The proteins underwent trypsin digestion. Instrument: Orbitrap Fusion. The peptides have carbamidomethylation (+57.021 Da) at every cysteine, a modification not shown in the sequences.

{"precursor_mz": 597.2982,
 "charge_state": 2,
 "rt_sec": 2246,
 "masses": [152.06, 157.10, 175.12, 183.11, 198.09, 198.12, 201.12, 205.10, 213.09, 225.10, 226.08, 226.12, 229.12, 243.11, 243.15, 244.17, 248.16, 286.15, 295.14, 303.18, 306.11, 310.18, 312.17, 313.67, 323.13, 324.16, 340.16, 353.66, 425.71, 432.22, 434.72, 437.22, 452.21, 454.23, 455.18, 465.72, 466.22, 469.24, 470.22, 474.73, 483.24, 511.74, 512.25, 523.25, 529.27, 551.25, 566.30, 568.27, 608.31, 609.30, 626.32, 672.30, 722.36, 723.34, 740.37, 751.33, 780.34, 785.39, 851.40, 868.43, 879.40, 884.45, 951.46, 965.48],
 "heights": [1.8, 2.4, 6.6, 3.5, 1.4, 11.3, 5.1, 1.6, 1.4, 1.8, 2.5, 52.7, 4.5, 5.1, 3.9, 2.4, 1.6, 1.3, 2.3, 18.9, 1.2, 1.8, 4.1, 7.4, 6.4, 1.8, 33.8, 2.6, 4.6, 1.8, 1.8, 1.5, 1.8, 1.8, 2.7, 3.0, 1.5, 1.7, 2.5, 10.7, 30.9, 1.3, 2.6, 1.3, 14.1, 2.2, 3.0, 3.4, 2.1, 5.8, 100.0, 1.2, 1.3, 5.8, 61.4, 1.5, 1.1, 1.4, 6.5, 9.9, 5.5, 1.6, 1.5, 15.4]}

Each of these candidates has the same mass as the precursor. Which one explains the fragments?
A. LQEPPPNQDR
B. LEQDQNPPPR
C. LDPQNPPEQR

C fits best. The number of matched b and y ions is 1 for A, 2 for B and 14 for C.

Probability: 99%
Assigned peaks: 175.12: y1; 198.12: internal-PQ-CO; 201.12: a2; 213.09: internal-DP; 226.12: internal-PQ; 229.12: b2; 243.11: internal-QN; 286.15: y2-NH3; 303.18: y2; 313.67: y5++; 340.16: internal-PQN; 425.71: y7-H2O++; 432.22: y3; 434.72: y7++; 452.21: internal-PPEQ; 454.23: b4; 455.18: internal-DPQN; 474.73: y8-NH3++; 483.24: y8++; 512.25: y4-NH3; 529.27: y4; 551.25: b5-NH3; 568.27: b5; 608.31: y5-H2O; 609.30: y5-NH3; 626.32: y5; 722.36: y6-H2O; 723.34: y6-NH3; 740.37: y6; 851.40: y7-NH3; 868.43: y7; 965.48: y8